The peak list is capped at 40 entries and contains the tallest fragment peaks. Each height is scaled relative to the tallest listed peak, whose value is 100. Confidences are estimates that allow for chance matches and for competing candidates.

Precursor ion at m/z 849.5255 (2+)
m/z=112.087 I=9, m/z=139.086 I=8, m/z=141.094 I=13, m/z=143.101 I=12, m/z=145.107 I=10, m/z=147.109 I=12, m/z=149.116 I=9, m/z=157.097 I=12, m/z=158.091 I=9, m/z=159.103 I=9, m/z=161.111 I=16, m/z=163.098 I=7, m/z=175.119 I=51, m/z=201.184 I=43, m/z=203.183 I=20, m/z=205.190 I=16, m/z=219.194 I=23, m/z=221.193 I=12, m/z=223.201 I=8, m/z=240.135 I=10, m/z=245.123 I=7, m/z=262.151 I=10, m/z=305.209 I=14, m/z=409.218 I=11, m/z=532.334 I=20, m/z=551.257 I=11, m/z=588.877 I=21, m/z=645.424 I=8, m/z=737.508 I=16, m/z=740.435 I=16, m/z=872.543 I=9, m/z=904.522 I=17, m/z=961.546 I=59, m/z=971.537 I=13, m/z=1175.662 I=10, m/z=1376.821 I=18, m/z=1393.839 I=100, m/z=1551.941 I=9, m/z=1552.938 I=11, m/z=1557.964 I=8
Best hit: (itraq8)-K(itraq8)GPTALIFSR (0.99)
Monoisotopic mass: 1697.0449 Da
Precursor mass error: -5.0 ppm
Bonds covered: 7 of 9
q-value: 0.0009
Order taken from the database: P3-A5
Explained peaks: y1 +R at 175.12, y2 +S at 262.15, y3 +F at 409.22, y8 at 904.52, y9 +G at 961.55, b1 +(itraq8)-K(itraq8) at 737.51, b5++ at 532.33, b6++ +L at 588.88, b7++ +I at 645.42, y1-NH3 at 158.09, y2-NH3 at 245.12, imm(R-NH3) at 112.09, whole tag at 305.21

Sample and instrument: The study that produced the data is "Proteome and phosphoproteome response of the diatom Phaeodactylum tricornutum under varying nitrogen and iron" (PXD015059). Species sampled: Phaeodactylum tricornutum. Sample details: material: cells. Protease for the digest: trypsin. Mass spectrometer: LTQ Orbitrap Velos.